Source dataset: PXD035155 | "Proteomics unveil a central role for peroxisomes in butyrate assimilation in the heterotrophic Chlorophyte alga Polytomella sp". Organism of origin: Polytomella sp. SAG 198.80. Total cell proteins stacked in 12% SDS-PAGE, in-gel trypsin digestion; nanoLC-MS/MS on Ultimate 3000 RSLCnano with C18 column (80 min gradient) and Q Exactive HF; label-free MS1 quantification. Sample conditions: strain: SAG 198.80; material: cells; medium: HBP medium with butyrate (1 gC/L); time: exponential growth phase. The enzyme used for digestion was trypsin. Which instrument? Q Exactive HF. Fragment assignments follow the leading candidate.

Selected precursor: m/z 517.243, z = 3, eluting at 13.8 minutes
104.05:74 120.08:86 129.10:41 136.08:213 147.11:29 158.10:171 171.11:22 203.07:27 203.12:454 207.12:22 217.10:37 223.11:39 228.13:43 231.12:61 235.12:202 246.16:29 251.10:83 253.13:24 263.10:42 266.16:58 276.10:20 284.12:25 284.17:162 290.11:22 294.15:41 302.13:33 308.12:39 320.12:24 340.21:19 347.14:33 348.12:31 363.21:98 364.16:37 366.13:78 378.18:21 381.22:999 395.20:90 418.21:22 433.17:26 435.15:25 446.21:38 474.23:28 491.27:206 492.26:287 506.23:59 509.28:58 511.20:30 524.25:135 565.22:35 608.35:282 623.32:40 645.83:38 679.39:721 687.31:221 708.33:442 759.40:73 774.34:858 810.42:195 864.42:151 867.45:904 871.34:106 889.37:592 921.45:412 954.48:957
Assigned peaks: y1 147.11 | y2 284.17 | y3 381.22 | y4 509.28 | y5 608.35 | y6 679.39 | y7 810.42 | y8 867.45 | y9 954.48 | b2 231.12 | b4 433.17 | b8 871.34 | y1-H2O 129.10 | y2-H2O 266.16 | y3-H2O 363.21 | y4-H2O 491.27 | y4-NH3 492.26 | a2 203.12 | internal AV 171.11 | internal SD 203.07 | internal PH-CO 207.12 | internal YS-CO 223.11 | internal VQ 228.13 | internal PH 235.12 | internal YS 251.10 | internal SGM 276.10 | internal VSD-H2O 284.12 | internal YSG-H2O 290.11 | internal VSD 302.13 | internal YSG 308.12 | internal SGMA 347.14 | internal SDY-H2O 348.12 | internal SDY 366.13 | Imm-M 104.05 | Imm-Y 136.08
What it could be:
1. MVSDYSGMAVQPHK [99%]
Modified residues: none
Elemental formula: C66H104N18O21S2
Calculated monoisotopic mass: 1548.7065 Da
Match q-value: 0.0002
Precursor neutral mass: 1548.707 Da
Stretches of unproven order: M1-V2, S3-D4